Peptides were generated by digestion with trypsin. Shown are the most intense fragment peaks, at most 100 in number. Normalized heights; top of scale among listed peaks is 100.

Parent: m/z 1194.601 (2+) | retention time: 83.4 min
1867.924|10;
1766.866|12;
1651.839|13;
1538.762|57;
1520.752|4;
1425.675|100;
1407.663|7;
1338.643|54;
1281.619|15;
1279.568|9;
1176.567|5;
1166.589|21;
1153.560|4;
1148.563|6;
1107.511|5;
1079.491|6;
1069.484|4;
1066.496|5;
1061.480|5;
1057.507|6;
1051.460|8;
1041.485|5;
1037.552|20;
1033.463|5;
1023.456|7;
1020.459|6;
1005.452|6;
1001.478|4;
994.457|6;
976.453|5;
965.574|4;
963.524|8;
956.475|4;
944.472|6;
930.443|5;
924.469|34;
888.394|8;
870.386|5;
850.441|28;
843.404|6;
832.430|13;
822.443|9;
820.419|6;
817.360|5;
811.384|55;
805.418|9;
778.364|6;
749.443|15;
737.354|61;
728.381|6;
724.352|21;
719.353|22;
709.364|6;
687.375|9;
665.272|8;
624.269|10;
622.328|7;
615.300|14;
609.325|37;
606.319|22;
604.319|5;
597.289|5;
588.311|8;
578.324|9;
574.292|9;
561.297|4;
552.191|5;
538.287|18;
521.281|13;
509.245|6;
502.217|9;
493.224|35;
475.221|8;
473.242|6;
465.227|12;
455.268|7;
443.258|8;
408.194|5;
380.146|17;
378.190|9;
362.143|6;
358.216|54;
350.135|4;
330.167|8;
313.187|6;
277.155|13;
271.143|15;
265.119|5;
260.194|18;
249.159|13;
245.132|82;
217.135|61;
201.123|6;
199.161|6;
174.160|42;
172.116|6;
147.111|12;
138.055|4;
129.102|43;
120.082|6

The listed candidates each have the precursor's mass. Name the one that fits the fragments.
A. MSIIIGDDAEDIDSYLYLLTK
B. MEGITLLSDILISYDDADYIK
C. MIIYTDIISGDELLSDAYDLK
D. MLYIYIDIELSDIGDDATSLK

Answer: C

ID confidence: 99%
Ions assigned:
  129.102 y1-H2O
  147.111 y1
  201.123 internal IS
  217.135 a2
  245.132 b2
  249.159 internal IY-CO
  260.194 y2
  265.119 internal YT
  277.155 internal IY
  330.167 internal TDI
  350.135 internal DAY
  358.216 b3
  380.146 internal YTD
  521.281 b4
  538.287 y4
  604.319 b5-H2O
  609.325 y5
  622.328 b5
  709.364 a6
  724.352 y6
  737.354 b6
  811.384 y7
  822.443 a7
  832.430 b7-H2O
  850.441 b7
  924.469 y8
  963.524 b8
  1037.552 y9
  1166.589 y10
  1281.619 y11
  1338.643 y12
  1407.663 y13-H2O
  1425.675 y13
  1520.752 y14-H2O
  1538.762 y14
  1651.839 y15
  1766.866 y16
  1867.924 y17